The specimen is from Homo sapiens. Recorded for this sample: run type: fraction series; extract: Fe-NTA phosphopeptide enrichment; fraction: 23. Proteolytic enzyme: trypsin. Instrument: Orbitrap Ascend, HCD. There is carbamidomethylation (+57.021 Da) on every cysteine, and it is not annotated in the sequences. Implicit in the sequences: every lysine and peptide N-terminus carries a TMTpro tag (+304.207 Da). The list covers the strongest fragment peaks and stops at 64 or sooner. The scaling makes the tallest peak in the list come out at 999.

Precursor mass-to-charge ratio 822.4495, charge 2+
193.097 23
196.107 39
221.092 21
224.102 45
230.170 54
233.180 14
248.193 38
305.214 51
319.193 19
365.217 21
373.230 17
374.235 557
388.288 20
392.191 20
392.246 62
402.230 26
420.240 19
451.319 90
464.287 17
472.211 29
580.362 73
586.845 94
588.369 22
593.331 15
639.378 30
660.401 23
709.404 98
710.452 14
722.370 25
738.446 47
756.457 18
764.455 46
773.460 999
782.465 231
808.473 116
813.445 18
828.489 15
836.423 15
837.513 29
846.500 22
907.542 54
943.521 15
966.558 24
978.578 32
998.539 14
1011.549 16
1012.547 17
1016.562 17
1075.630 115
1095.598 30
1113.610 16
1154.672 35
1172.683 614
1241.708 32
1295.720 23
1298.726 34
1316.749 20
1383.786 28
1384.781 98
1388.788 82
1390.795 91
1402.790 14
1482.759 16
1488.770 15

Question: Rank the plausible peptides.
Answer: S(+79.97)PPAVVEEK - 0.99

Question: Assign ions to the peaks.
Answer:
305.21  whole tag
365.22  internal PPAV
451.32  y1+
464.29  internal PPAVV
472.21  b1+
580.36  y2+
586.85  y8++
593.33  internal PPAVVE
639.38  b4-H3PO4+
709.40  y3+
738.45  b5-H3PO4+
773.46  p-H3PO4++
808.47  y4+
813.45  p-H2O++
836.42  b5+
837.51  b6-H3PO4+
907.54  y5+
966.56  b7-H3PO4+
978.58  y6+
1075.63  y7+
1095.60  b8-H3PO4+
1154.67  y8-H2O+
1172.68  y8+

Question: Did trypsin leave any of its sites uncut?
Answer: Missed sites: 0.

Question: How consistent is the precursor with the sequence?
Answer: m/z calculated: 822.4487. Resulting error: +1.0 ppm.

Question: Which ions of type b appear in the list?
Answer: b1 and b5.

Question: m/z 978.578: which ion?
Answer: The peak at m/z 978.578 is assigned to y6+, which represents the last 6 residues (AVVEEK), charge 1+.